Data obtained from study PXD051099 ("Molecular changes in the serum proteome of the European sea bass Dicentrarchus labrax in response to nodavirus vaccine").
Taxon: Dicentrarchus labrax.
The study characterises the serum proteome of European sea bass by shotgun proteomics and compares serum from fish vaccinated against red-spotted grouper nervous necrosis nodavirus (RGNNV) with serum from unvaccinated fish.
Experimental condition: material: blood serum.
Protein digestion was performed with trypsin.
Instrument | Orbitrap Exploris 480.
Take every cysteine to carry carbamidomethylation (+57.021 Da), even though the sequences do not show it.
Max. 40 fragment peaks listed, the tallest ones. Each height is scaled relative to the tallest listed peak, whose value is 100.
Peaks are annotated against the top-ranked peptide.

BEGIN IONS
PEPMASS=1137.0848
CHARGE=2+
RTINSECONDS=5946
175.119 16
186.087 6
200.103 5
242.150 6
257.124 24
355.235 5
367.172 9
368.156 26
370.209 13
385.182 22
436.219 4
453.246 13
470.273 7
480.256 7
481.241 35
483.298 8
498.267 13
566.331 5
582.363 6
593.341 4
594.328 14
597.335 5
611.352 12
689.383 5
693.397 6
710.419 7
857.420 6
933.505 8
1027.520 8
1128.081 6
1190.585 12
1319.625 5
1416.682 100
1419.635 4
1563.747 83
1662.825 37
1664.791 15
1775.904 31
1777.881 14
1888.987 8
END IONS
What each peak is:
y(1) 175.119
b(2) 186.087
internal AQ 200.103
internal QI 242.150
b(3) 257.124
internal QIL 355.235
b(4)-H2O 367.172
b(4)-NH3 368.156
internal GAQI 370.209
b(4) 385.182
a(5) 470.273
b(5)-H2O 480.256
b(5)-NH3 481.241
b(5) 498.267
b(6)-H2O 593.341
b(6)-NH3 594.328
b(6) 611.352
b(7)-NH3 693.397
b(7) 710.419
y(7) 857.420
y(9) 1027.520
precursor-H2O^2 1128.081
y(10) 1190.585
y(11) 1319.625
y(12) 1416.682
y(13) 1563.747
y(14) 1662.825
y(15) 1775.904
y(16) 1888.987
Match: QGAQILVFPEYGLSGFYLDR (likely)
Neutral mass: 2272.155 Da